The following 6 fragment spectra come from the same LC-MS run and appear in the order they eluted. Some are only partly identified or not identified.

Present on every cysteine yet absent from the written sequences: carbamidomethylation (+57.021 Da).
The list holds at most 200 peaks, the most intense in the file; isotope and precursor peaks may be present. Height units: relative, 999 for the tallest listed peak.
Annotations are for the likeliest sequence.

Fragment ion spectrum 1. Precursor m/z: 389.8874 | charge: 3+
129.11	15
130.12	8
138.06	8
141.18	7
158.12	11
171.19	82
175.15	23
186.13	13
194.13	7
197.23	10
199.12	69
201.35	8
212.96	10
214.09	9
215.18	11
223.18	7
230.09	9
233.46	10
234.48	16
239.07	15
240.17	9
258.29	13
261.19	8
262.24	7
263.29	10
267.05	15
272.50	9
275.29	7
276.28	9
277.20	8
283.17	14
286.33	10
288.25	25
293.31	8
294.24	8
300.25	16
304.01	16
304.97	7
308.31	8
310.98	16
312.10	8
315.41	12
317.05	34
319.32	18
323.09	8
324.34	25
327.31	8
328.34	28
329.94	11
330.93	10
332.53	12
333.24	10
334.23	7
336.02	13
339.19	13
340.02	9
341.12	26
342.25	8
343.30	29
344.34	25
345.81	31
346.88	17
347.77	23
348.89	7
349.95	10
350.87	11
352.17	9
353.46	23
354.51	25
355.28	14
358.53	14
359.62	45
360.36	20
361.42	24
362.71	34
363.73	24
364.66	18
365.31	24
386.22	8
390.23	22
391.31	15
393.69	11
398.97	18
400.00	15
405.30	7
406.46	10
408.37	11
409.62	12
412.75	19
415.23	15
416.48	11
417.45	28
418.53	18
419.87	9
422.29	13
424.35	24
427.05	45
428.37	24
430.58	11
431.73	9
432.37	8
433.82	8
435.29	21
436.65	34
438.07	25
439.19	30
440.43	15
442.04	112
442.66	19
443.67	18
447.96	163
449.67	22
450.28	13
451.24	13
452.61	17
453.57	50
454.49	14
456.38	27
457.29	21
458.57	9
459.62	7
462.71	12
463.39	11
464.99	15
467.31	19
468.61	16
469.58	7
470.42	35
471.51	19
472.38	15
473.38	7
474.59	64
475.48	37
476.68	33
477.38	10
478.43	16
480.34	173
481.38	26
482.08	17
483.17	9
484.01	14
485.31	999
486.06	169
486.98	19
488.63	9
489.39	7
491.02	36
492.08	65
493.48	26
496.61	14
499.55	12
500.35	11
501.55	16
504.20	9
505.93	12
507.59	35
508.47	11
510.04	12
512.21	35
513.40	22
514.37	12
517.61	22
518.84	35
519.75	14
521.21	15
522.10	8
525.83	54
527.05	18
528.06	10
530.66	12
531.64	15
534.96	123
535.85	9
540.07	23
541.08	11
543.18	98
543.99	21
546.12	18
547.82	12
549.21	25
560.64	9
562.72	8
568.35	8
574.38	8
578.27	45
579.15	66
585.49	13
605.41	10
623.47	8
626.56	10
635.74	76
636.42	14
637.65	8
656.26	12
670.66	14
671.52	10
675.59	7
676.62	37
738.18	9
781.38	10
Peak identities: nothing assigned
Putative peptide: unassigned

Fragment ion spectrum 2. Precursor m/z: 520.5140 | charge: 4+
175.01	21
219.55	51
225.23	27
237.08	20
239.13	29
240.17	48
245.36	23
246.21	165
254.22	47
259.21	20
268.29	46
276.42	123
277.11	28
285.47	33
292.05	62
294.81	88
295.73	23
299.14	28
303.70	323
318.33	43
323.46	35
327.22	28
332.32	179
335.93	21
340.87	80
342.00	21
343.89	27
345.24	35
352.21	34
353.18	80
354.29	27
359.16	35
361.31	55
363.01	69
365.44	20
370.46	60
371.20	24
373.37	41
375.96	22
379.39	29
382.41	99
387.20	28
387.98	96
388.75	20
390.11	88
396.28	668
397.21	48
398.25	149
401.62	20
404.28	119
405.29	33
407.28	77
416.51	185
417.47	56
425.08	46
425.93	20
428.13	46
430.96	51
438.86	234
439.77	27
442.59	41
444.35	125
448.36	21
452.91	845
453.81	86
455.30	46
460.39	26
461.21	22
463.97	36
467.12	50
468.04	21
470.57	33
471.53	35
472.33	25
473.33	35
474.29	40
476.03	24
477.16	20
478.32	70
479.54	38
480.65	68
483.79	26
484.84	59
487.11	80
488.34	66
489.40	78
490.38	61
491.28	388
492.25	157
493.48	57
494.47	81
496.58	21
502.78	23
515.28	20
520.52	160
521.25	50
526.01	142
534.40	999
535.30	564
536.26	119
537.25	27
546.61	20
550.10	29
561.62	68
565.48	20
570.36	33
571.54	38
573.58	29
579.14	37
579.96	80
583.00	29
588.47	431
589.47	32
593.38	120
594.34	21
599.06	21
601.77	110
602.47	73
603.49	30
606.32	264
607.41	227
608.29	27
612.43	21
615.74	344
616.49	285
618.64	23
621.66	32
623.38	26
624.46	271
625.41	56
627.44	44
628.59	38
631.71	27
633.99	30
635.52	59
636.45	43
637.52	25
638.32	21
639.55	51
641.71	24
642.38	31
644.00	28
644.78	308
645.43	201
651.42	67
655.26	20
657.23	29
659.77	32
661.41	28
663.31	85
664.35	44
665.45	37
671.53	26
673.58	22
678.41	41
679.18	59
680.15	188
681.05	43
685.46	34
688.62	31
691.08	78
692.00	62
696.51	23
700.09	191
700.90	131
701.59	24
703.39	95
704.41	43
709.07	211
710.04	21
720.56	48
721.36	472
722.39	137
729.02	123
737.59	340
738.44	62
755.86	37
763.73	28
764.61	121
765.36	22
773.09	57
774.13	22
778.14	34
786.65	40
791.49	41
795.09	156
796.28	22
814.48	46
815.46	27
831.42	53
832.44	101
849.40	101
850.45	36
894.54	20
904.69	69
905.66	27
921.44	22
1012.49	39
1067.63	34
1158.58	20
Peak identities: 404.28 -> y3; 491.28 -> y4; 246.21 -> y4^2+; 606.32 -> y5; 303.70 -> y5^2+; 721.36 -> y6; 849.40 -> y7; 1012.49 -> y8; 588.47 -> y9^2+; 644.78 -> y10^2+; 709.07 -> y11^2+; 398.25 -> b3; 663.31 -> b5; 332.32 -> b5^2+; 791.49 -> b6; 396.28 -> b6^2+; 452.91 -> b7^2+; 1067.63 -> b8; 534.40 -> b8^2+; 615.74 -> b9^2+; 680.15 -> b10^2+; 737.59 -> b11^2+; 795.09 -> b12^2+; 703.39 -> y6-H2O; 832.44 -> y13-H2O^2+ or y7-NH3; 405.29 -> y3 iso1; 492.25 -> y4 iso1; 664.35 -> b5 iso1; 704.41 -> y6-H2O iso1; 722.39 -> y6 iso1; 850.45 -> y7 iso1
Putative peptide: RLQHQQLYYQDDSTRK (confident, 99%)

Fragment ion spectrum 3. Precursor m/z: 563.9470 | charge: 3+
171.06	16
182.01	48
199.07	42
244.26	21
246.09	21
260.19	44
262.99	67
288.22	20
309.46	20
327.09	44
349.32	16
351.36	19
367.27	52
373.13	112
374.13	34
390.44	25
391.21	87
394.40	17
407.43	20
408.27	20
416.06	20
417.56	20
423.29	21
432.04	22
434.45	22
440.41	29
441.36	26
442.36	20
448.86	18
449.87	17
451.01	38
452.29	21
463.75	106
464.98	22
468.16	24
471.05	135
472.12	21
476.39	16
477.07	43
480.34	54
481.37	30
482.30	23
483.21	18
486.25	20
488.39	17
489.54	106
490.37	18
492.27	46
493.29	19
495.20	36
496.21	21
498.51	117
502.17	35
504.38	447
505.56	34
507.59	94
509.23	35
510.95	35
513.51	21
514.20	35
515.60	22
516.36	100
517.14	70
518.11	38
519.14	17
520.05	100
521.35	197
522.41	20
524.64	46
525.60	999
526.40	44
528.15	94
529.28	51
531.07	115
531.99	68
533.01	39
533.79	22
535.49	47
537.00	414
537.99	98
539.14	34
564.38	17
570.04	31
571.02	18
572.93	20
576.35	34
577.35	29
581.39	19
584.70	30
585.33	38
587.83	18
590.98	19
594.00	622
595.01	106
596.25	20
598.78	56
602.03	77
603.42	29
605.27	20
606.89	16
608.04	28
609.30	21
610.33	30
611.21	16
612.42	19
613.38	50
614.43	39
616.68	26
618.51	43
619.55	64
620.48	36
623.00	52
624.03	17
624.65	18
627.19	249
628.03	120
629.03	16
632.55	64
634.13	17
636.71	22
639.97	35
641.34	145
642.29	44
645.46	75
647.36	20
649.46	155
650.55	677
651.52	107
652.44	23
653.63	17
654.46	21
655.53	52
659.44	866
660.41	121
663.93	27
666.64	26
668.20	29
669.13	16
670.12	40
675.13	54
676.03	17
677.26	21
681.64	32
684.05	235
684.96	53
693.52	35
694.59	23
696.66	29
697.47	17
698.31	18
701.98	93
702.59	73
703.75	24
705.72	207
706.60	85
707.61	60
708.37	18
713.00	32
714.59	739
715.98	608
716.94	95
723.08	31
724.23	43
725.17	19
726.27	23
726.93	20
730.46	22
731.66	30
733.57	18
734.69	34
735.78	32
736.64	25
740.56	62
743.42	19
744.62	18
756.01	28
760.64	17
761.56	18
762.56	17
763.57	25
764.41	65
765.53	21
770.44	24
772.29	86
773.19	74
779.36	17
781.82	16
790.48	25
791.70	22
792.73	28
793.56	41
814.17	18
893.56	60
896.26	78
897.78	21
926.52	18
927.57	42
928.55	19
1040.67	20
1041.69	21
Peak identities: 260.19 -> y2; 649.46 -> y5; 893.56 -> y7; 525.60 -> y8^2+; 594.00 -> y9^2+; 650.55 -> y10^2+; 714.59 -> y11^2+; 391.21 -> b3; 504.38 -> b4; 641.34 -> b5; 463.75 -> b7^2+; 521.35 -> b8^2+; 659.44 -> b10^2+; 715.98 -> b11^2+; 772.29 -> b12^2+; 516.36 -> y8-H2O^2+; 373.13 -> b3-H2O or y3; 505.56 -> b4 iso1; 642.29 -> b5 iso1
Putative peptide: DM(+15.99)QLHREDFEIIK (confident, 99%)

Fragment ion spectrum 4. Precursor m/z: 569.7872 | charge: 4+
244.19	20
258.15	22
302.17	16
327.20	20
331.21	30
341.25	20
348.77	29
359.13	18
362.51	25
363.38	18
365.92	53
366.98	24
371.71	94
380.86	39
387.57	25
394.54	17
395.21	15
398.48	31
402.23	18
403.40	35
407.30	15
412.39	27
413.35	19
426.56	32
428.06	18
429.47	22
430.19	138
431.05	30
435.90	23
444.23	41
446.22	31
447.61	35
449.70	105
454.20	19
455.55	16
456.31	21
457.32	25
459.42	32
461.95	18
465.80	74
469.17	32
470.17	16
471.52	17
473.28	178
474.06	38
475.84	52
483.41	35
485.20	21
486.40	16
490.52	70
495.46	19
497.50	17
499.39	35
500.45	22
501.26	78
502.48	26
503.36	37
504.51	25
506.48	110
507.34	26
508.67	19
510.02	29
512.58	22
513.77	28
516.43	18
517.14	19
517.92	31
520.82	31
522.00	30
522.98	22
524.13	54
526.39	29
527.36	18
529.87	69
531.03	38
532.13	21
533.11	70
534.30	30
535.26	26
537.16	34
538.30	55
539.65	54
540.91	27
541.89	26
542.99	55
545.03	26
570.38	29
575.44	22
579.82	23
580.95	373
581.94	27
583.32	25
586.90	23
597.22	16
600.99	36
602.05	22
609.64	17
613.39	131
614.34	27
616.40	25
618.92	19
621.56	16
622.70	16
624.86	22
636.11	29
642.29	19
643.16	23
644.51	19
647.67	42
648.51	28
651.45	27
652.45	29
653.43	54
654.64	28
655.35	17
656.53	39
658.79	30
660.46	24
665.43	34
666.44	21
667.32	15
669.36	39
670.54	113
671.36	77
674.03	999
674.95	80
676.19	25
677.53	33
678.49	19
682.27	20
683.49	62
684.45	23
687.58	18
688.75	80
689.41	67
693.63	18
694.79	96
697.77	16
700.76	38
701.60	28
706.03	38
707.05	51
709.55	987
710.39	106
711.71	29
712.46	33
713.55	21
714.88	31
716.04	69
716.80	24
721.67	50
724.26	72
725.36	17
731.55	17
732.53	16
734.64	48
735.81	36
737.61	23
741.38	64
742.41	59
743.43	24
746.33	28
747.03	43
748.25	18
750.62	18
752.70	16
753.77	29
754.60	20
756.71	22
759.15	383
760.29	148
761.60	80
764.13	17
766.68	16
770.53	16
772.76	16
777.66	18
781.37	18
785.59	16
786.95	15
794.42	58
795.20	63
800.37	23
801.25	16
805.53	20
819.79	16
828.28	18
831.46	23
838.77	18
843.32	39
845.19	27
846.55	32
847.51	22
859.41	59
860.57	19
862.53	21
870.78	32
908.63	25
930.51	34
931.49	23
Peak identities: 244.19 -> y2; 331.21 -> y3; 613.39 -> y6; 580.95 -> y10^2+; 674.03 -> y11^2+; 449.70 -> y11^3+; 709.55 -> y12^2+; 759.15 -> y13^2+; 506.48 -> y13^3+; 501.26 -> b5; 859.41 -> b9; 430.19 -> b9^2+; 930.51 -> b10; 371.71 -> y7^2+ or b8-H2O^2+; 473.28 -> a5 or y12^3+; 614.34 -> y6 iso1; 860.57 -> b9 iso1; 931.49 -> b10 iso1
Putative peptide: ASQDVSTAVAWYQQKPGQSPK (confident, 99%)

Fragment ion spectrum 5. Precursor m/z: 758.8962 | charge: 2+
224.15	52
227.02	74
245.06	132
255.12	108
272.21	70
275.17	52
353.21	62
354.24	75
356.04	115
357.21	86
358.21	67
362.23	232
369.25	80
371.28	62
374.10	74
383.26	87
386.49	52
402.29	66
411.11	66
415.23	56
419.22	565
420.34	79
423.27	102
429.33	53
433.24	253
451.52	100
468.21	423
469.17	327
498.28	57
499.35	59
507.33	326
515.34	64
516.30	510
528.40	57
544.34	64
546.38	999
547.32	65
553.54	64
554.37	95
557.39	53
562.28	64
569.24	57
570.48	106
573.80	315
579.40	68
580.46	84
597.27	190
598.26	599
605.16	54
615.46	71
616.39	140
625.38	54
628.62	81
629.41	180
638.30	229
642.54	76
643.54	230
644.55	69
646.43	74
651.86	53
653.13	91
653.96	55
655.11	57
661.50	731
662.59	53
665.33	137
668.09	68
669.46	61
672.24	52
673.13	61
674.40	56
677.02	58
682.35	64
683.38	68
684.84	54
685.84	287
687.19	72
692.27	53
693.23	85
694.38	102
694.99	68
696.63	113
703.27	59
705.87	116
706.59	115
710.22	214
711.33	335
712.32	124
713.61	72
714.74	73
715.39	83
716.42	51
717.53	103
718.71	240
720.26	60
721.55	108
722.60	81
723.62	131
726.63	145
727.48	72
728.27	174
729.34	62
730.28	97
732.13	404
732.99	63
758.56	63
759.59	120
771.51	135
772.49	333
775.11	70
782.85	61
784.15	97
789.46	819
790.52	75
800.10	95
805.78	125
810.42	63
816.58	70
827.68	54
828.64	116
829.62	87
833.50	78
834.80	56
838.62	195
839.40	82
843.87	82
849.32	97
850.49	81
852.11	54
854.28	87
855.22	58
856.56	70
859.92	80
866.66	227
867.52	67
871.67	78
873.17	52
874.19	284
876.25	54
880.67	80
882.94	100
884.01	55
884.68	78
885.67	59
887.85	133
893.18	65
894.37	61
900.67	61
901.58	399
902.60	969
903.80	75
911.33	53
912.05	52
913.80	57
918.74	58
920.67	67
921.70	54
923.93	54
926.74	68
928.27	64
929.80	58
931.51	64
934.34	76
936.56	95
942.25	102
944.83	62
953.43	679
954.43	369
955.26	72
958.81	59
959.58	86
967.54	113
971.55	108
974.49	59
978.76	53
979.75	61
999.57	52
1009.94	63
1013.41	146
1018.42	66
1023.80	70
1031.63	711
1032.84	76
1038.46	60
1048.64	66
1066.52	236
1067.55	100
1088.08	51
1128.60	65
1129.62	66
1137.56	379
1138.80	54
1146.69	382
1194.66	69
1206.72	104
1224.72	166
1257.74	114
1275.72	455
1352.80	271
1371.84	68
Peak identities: 275.17 -> y2; 362.23 -> y3; 433.24 -> y4; 546.38 -> y5; 661.50 -> y6; 789.46 -> y7; 902.60 -> y8; 1031.63 -> y9; 516.30 -> y9^2+; 1146.69 -> y10; 573.80 -> y10^2+; 1275.72 -> y11; 371.28 -> b3; 856.56 -> b7; 971.55 -> b8; 528.40 -> y5-H2O; 771.51 -> y7-H2O; 772.49 -> y7-NH3; 1128.60 -> y10-H2O; 1129.62 -> y10-NH3; 224.15 -> b2-H2O; 353.21 -> b3-H2O; 354.24 -> b3-NH3; 468.21 -> b4-H2O; 597.27 -> b5-H2O; 598.26 -> b5-NH3; 711.33 -> b6-NH3; 953.43 -> b8-H2O; 1066.52 -> b9-H2O; 1137.56 -> b10-H2O; 1224.72 -> b11-H2O; 1352.80 -> b12-H2O; 547.32 -> y5 iso1; 662.59 -> y6 iso1; 712.32 -> b6-NH3 iso1; 790.52 -> y7 iso1; 903.80 -> y8 iso1; 954.43 -> b8-H2O iso1
Putative peptide: QLEDELQDLASKK (confident, 99%)

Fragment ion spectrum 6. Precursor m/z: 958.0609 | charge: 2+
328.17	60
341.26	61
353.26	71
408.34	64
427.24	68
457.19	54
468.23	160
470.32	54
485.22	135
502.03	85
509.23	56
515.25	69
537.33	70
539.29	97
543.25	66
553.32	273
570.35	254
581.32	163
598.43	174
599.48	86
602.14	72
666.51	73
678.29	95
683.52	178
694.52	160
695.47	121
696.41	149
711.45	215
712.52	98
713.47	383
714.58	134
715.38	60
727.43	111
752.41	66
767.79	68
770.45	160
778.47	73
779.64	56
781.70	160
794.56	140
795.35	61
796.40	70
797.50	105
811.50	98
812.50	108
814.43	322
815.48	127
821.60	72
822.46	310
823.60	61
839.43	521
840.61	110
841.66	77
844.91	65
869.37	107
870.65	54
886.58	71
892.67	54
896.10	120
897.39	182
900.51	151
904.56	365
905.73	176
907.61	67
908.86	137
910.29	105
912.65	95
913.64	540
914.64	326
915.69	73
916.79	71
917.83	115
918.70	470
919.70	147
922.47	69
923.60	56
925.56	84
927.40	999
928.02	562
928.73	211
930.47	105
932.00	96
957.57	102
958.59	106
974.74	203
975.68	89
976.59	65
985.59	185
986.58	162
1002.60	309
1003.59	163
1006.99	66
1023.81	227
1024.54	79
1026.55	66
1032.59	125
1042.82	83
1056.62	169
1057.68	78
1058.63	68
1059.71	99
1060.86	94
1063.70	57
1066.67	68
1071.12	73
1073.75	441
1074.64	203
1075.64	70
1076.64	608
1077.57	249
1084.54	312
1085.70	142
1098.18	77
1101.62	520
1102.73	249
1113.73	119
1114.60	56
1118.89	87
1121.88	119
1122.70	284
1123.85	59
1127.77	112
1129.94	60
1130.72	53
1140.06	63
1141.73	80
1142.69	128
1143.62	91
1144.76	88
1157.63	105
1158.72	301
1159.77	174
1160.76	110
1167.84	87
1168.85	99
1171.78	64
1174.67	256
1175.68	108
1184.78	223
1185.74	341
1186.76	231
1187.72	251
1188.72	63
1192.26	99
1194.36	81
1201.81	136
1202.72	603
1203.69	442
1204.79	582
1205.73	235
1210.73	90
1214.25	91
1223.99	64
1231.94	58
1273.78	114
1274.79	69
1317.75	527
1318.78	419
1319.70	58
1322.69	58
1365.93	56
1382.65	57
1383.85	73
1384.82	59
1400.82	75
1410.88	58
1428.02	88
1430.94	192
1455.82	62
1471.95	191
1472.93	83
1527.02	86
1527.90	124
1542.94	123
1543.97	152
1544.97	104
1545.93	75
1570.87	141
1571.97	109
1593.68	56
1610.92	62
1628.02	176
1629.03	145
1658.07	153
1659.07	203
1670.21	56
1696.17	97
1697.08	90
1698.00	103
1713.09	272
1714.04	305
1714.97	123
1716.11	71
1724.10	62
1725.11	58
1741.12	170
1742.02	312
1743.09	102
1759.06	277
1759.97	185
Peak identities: 515.25 -> y5; 713.47 -> y7; 814.43 -> y8; 913.64 -> y9; 1076.64 -> y10; 1204.79 -> y11; 1317.75 -> y12; 1430.94 -> y13; 1658.07 -> y15; 1759.06 -> y16; 485.22 -> b4; 598.43 -> b5; 711.45 -> b6; 839.43 -> b7; 1002.60 -> b8; 1101.62 -> b9; 1202.72 -> b10; 1400.82 -> b12; 1471.95 -> b13; 1570.87 -> b14; 1628.02 -> b15; 1741.12 -> b16; 328.17 -> y3-NH3; 427.24 -> y4-NH3; 696.41 -> y7-NH3; 796.40 -> y8-H2O; 797.50 -> y8-NH3; 1527.90 -> y14-NH3; 1742.02 -> y16-NH3; 353.26 -> b3-H2O; 468.23 -> b4-NH3; 581.32 -> b5-NH3; 694.52 -> b6-NH3; 821.60 -> b7-H2O; 822.46 -> b7-NH3; 985.59 -> b8-NH3; 1184.78 -> b10-H2O; 1185.74 -> b10-NH3; 1383.85 -> b12-NH3; 1610.92 -> b15-NH3; 570.35 -> a5; 683.52 -> a6; 811.50 -> a7; 599.48 -> b5 iso1; 712.52 -> b6 iso1; 714.58 -> y7 iso1; 815.48 -> y8 iso1; 823.60 -> b7-NH3 iso1; 840.61 -> b7 iso1; 914.64 -> y9 iso1; 1003.59 -> b8 iso1; 1077.57 -> y10 iso1; 1102.73 -> b9 iso1; 1186.76 -> b10-NH3 iso1; 1203.69 -> b10 iso1; 1205.73 -> y11 iso1; 1318.78 -> y12 iso1; 1384.82 -> b12-NH3 iso1; 1472.93 -> b13 iso1; 1571.97 -> b14 iso1; 1629.03 -> b15 iso1; 1743.09 -> y16-NH3 iso1; 1759.97 -> y16 iso1
Putative peptide: RTINILQYVTPTAVGIR (confident, 99%)

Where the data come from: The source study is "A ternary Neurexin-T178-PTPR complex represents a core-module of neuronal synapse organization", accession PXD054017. The study covers Mus musculus and Rattus norvegicus. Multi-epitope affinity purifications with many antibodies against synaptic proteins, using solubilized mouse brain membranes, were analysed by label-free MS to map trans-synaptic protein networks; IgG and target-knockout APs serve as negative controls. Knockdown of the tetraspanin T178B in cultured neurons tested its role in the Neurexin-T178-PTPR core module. Conditions of this sample: material: brain membrane fraction; treatment: affinity purification with anti-XKR6; method: Orbitrap Elite, CID top10. The digestion used trypsin. Fragments were measured at unit resolution, so match them within 0.5 m/z.